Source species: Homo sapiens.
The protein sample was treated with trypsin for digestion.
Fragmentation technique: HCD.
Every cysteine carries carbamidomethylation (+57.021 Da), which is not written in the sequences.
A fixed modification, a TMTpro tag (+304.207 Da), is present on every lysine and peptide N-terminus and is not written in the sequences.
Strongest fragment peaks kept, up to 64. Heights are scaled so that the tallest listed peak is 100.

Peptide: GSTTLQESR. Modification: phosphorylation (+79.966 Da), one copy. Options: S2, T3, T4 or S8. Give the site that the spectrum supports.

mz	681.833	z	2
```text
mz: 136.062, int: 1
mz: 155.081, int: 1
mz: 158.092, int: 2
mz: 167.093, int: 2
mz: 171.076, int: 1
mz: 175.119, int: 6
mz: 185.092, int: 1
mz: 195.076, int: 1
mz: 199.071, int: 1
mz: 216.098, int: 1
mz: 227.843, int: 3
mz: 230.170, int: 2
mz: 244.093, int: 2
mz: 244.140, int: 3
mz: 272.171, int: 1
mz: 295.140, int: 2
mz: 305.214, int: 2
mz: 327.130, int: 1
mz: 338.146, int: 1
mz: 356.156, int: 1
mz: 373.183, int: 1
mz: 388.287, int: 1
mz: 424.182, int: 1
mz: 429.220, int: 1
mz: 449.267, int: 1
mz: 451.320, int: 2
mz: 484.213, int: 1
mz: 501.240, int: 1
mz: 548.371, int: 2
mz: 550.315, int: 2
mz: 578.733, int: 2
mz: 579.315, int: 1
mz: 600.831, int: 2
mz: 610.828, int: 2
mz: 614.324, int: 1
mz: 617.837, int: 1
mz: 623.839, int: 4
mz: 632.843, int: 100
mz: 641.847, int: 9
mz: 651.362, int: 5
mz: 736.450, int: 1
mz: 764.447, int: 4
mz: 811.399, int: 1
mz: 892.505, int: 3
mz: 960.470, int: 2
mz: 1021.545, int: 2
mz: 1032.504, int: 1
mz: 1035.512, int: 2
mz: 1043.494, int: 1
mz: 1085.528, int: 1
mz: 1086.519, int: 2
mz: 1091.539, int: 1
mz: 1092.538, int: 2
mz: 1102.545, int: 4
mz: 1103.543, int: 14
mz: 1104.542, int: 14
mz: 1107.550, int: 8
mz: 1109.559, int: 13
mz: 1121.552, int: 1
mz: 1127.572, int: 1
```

Fits S8, not T4: b4 at 651.362, b5 at 764.447 and b6 at 892.505. The site that agrees with b4 at 651.362, b5 at 764.447 and b6 at 892.505 is S8 and not T3. Modification at S8 explains b4 at 651.362, b5 at 764.447 and b6 at 892.505; modification at S2 does not. Site = S8; peptide = GSTTLQES(ph)R.

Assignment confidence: near certain
Matched peaks:
  175.12 y1 +R
  449.27 b2 +GS
  550.32 b3 +T
  651.36 b4 +T
  764.45 b5 +L
  892.51 b6 +Q
  1021.55 b7 +E
  158.09 y1-NH3
  244.14 y2-H3PO4
  373.18 y3-H3PO4
  501.24 y4-H3PO4
  614.32 y5-H3PO4
  736.45 a5
  632.84 prec-H3PO4++
  305.21 whole tag